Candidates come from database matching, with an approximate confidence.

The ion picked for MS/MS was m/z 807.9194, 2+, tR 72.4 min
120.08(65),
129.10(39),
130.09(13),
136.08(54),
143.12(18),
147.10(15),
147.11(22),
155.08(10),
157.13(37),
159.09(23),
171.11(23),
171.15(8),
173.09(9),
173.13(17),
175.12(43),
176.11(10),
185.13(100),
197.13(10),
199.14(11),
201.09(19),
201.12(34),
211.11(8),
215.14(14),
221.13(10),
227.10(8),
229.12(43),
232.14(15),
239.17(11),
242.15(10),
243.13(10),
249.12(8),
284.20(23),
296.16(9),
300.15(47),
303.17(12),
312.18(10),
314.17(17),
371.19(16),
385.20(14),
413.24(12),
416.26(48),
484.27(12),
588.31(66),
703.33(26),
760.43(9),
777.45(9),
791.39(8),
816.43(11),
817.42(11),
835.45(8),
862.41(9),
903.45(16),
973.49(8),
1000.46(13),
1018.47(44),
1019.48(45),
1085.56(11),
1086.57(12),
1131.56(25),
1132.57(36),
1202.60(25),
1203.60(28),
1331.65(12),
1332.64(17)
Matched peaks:
| m/z | ion |
|---|---|
| 185.13 | b2+ |
| 588.31 | y6+ |
| 416.26 | y4+ |
| 300.15 | int AVE |
| 1019.48 | y10+ isotope |
| 1018.47 | y10+ |
| 175.12 | y1+ |
| 157.13 | a2+ |
| 1203.60 | y12+ isotope |
| 703.33 | y7+ |
| 1131.56 | y11+ |
| 1202.60 | y12+ |
| 284.20 | b3+ |
| 1332.64 | y13+ isotope |
| 314.17 | int EAL |
| 903.45 | y9+ |
| 371.19 | int AVEA |
| 232.14 | y2+ |
| 1000.46 | y10-H2O+ |
| 413.24 | b4+ |
| 1331.65 | y13+ |
| 484.27 | b5+ |
| 303.17 | y3+ |
| 816.43 | y8+ |
| 242.15 | int LAG |
| 296.16 | int EAL-H2O |
Proposed peptide: LAVEALS[Formyl]SLDGDLAGR
Posterior probability: 90%
Competing matches: none
Modifications: formylation on S7
Formula: C68H115N19O26
Explained intensity: 53%
Cleavages seen: 13 of 15
Source protein: Creatine kinase B-type (CKB, Q29594)
Taxon: Sus scrofa
Residues the ladder does not order: L1-A2, G11-D12

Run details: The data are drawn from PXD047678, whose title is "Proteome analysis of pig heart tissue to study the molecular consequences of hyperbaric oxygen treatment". The origin of the sample is Sus scrofa domesticus. Sample conditions: material: heart tissue (left ventricle); treatment: control (normobaric ventilation); extract: Triton X-100 insoluble pellet (myofilaments). Digestion: trypsin. Precursors were fragmented using HCD; instrument: Q Exactive.